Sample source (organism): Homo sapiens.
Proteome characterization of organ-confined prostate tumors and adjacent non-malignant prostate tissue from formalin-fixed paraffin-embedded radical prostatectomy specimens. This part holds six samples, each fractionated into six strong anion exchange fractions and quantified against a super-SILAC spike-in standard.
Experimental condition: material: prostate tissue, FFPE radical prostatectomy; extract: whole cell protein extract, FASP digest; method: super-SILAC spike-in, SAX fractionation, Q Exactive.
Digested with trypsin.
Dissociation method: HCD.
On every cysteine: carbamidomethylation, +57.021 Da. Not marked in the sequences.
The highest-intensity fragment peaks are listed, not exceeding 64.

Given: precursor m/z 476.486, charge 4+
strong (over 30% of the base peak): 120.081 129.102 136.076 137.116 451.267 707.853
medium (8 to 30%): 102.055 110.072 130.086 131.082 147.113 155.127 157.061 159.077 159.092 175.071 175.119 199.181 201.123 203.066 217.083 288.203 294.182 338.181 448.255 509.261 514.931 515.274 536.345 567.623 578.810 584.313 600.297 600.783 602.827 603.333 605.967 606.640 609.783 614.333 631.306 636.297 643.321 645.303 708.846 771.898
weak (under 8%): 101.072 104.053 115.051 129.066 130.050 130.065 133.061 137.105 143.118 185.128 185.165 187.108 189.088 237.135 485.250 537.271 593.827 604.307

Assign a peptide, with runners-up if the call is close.
SDSAKEEVRESAYYLR
Certainty: very high, 99%

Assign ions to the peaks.
175.119 = y1 | 288.203 = y2 | 451.267 = y3 | 614.333 = y4 | 578.810 = y9^2+ | 707.853 = y11^2+ | 771.898 = y12^2+ | 514.931 = y12^3+ | 567.623 = y14^3+ | 605.967 = y15^3+ | 203.066 = b2 | 609.783 = b11^2+ | 645.303 = b12^2+ | 600.783 = b11-H2O^2+ | 636.297 = b12-H2O^2+ | 175.071 = a2 | 131.082 = internal SA-CO | 159.077 = internal SA | 189.088 = internal ES-CO | 217.083 = internal ES | 102.055 = E immonium | 136.076 = Y immonium

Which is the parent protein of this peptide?
Torsin-1A-interacting protein 1 (TOR1AIP1, Q5JTV8), residues 92 to 107.

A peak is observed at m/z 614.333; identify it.
Identity of m/z 614.333: y4 - the last 4 residues (YYLR), charge 1+.

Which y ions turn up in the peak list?
y1, y2, y3, y4, y9, y11, y12, y14 and y15.